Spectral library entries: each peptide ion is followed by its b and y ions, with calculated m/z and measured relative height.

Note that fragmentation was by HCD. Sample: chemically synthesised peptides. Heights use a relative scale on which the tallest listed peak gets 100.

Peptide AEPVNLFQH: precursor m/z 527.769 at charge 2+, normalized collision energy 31
<pre>
> moz=156.077 | height=41 | assignment=y1
> moz=201.087 | height=32 | assignment=b2
> moz=284.135 | height=14 | assignment=y2
> moz=397.208 | height=12 | assignment=b4
> moz=427.730 | height=100 | assignment=y7^2
> moz=431.204 | height=22 | assignment=y3
> moz=544.288 | height=8 | assignment=y4
> moz=658.331 | height=76 | assignment=y5
> moz=757.399 | height=29 | assignment=y6
> moz=854.452 | height=53 | assignment=y7
</pre>

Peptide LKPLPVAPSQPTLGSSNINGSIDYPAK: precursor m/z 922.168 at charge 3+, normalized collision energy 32
<pre>
> moz=147.113 | height=14 | assignment=y1
> moz=218.150 | height=8 | assignment=y2
> moz=242.186 | height=19 | assignment=b2
> moz=315.203 | height=100 | assignment=y3
> moz=339.239 | height=9 | assignment=b3
> moz=452.323 | height=5 | assignment=b4
> moz=478.266 | height=52 | assignment=y4
> moz=516.316 | height=3 | assignment=b10^2
> moz=593.293 | height=21 | assignment=y5
> moz=615.366 | height=5 | assignment=b12^2
> moz=648.444 | height=8 | assignment=b6
> moz=706.377 | height=9 | assignment=y6
> moz=719.481 | height=26 | assignment=b7
> moz=768.389 | height=3 | assignment=y15^2
> moz=787.451 | height=3 | assignment=b16^2
> moz=793.409 | height=8 | assignment=y7
> moz=844.473 | height=4 | assignment=b17^2
> moz=850.430 | height=32 | assignment=y8
> moz=867.439 | height=11 | assignment=y17^2
> moz=901.015 | height=5 | assignment=b18^2
> moz=903.566 | height=6 | assignment=b9
> moz=964.473 | height=66 | assignment=y9
> moz=1031.625 | height=56 | assignment=b10
> moz=1077.557 | height=22 | assignment=y10
> moz=1086.605 | height=3 | assignment=b22^2
> moz=1191.600 | height=17 | assignment=y11
> moz=1229.725 | height=12 | assignment=b12
> moz=1278.632 | height=13 | assignment=y12
> moz=1342.809 | height=7 | assignment=b13
> moz=1365.664 | height=10 | assignment=y13
> moz=1399.831 | height=5 | assignment=b14
> moz=1422.686 | height=38 | assignment=y14
> moz=1535.770 | height=8 | assignment=y15
</pre>

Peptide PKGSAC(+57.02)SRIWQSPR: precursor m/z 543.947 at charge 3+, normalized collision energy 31
<pre>
> moz=175.119 | height=1 | assignment=y1
> moz=226.155 | height=8 | assignment=b2
> moz=272.172 | height=2 | assignment=y2
> moz=595.298 | height=1 | assignment=y9^2
> moz=630.817 | height=3 | assignment=y10^2
> moz=673.342 | height=1 | assignment=y5
> moz=674.333 | height=6 | assignment=y11^2
> moz=702.844 | height=100 | assignment=y12^2
> moz=766.891 | height=29 | assignment=y13^2
</pre>

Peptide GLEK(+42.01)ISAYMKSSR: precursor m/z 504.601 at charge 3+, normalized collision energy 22
<pre>
> moz=171.113 | height=18 | assignment=b2
> moz=300.155 | height=7 | assignment=b3
> moz=386.195 | height=4 | assignment=y6^2
> moz=421.713 | height=5 | assignment=y7^2
> moz=465.229 | height=31 | assignment=y8^2
> moz=470.261 | height=7 | assignment=b4
> moz=521.771 | height=47 | assignment=y9^2
> moz=583.345 | height=5 | assignment=b5
> moz=606.824 | height=54 | assignment=y10^2
> moz=670.377 | height=19 | assignment=b6
> moz=671.345 | height=100 | assignment=y11^2
</pre>

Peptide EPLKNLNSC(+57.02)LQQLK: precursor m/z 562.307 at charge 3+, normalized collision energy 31
<pre>
> moz=147.113 | height=29 | assignment=y1
> moz=260.197 | height=17 | assignment=y2
> moz=315.203 | height=6 | assignment=y5^2
> moz=388.255 | height=24 | assignment=y3
> moz=395.218 | height=8 | assignment=y6^2
> moz=438.734 | height=6 | assignment=y7^2
> moz=516.314 | height=52 | assignment=y4
> moz=609.319 | height=2 | assignment=y10^2
> moz=629.398 | height=100 | assignment=y5
> moz=673.366 | height=15 | assignment=y11^2
> moz=729.909 | height=3 | assignment=y12^2
> moz=778.435 | height=2 | assignment=y13^2
> moz=789.429 | height=44 | assignment=y6
> moz=876.461 | height=64 | assignment=y7
> moz=990.504 | height=10 | assignment=y8
</pre>

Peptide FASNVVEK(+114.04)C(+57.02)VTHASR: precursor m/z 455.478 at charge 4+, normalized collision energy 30
<pre>
> moz=175.119 | height=12 | assignment=y1
> moz=219.113 | height=26 | assignment=b2
> moz=235.627 | height=5 | assignment=y4^2
> moz=262.151 | height=14 | assignment=y2
> moz=286.151 | height=5 | assignment=y5^2
> moz=306.145 | height=4 | assignment=b3
> moz=333.188 | height=23 | assignment=y3
> moz=335.685 | height=2 | assignment=y6^2
> moz=415.701 | height=19 | assignment=y7^2
> moz=420.188 | height=16 | assignment=b4
> moz=434.219 | height=8 | assignment=y10^3
> moz=467.242 | height=7 | assignment=y11^3
> moz=470.247 | height=34 | assignment=y4
> moz=519.256 | height=30 | assignment=b5
> moz=519.921 | height=4 | assignment=b13^3
> moz=534.267 | height=3 | assignment=y13^3
> moz=536.769 | height=48 | assignment=y8^2
> moz=571.295 | height=48 | assignment=y5
> moz=601.291 | height=63 | assignment=y9^2
> moz=650.825 | height=100 | assignment=y10^2
> moz=670.363 | height=19 | assignment=y6
> moz=700.359 | height=26 | assignment=y11^2
> moz=743.859 | height=4 | assignment=b12^2
> moz=757.381 | height=7 | assignment=y12^2
> moz=779.378 | height=3 | assignment=b13^2
> moz=800.897 | height=3 | assignment=y13^2
> moz=830.394 | height=42 | assignment=y7
> moz=1072.532 | height=4 | assignment=y8
</pre>